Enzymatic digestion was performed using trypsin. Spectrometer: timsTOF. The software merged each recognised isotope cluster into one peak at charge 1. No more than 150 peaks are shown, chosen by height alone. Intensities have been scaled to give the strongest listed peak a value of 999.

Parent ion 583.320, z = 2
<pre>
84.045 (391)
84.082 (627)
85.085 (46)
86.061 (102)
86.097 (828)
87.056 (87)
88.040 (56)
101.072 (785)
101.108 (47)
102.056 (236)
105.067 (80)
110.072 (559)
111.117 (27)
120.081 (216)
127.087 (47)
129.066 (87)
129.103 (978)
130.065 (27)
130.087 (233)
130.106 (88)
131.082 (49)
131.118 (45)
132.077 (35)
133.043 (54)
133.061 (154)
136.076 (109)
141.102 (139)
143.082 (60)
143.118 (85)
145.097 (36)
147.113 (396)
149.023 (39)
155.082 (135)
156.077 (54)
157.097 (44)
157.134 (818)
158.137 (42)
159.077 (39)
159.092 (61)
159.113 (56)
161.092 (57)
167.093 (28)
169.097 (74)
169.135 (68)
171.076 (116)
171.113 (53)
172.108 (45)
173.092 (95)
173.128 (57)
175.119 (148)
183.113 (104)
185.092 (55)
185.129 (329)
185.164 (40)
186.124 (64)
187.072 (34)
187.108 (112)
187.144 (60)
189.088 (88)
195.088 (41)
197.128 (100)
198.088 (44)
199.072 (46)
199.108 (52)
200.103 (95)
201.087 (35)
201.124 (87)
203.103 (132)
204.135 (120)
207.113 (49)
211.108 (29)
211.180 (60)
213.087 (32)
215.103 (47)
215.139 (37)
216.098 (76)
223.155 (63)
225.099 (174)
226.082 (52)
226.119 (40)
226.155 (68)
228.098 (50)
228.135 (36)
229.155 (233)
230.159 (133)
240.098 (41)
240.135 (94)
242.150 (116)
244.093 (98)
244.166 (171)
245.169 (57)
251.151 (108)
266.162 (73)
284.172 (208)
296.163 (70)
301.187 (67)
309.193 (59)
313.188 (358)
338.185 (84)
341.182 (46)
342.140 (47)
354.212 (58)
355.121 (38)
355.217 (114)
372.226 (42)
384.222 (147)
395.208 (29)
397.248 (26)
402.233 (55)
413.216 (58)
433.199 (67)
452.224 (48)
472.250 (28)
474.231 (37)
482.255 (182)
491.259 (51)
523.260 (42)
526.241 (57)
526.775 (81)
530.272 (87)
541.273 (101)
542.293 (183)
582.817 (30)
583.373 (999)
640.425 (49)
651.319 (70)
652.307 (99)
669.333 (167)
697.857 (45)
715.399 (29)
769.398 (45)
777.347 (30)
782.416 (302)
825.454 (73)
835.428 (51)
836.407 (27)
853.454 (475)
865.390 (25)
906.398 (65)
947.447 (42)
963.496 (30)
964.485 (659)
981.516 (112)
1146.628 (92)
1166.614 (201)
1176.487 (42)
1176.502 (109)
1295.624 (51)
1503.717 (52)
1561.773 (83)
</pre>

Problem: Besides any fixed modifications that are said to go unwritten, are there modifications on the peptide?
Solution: Negative.

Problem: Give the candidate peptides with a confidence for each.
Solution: ALQALQQEHK - high

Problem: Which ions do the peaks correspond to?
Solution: 147.11 is y1+ | 284.17 is y2+ | 413.22 is y3+ | 541.27 is y4+ | 669.33 is y5+ | 782.42 is y6+ | 853.45 is y7+ | 981.52 is y8+ | 491.26 is y8++ | 185.13 is b2+ | 313.19 is b3+ | 384.22 is b4+ | 129.10 is y1-H2O+ | 130.09 is y1-NH3+ | 266.16 is y2-H2O+ | 395.21 is y3-H2O+ | 523.26 is y4-H2O+ | 651.32 is y5-H2O+ | 652.31 is y5-NH3+ | 963.50 is y8-H2O+ | 964.49 is y8-NH3+ | 482.26 is y8-H2O++ | 296.16 is b3-NH3+ | 157.13 is a2+ | 84.05 is E-H2O immonium | 84.08 is K-NH3 immonium | 86.10 is L/I immonium | 101.07 is Q immonium | 101.11 is K immonium | 102.06 is E immonium | 110.07 is H immonium | 85.09 is K-NH3 immonium M+1 | 130.11 is y1-H2O+ M+1 | 158.14 is a2+ M+1

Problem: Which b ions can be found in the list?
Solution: b2, b3 and b4.

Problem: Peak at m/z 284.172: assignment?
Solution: The peak at m/z 284.172 is assigned to y2+, which represents the last 2 residues (HK), charge 1+.

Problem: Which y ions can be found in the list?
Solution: y1, y2, y3, y4, y5, y6, y7 and y8.

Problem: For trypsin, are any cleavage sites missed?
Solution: None were missed.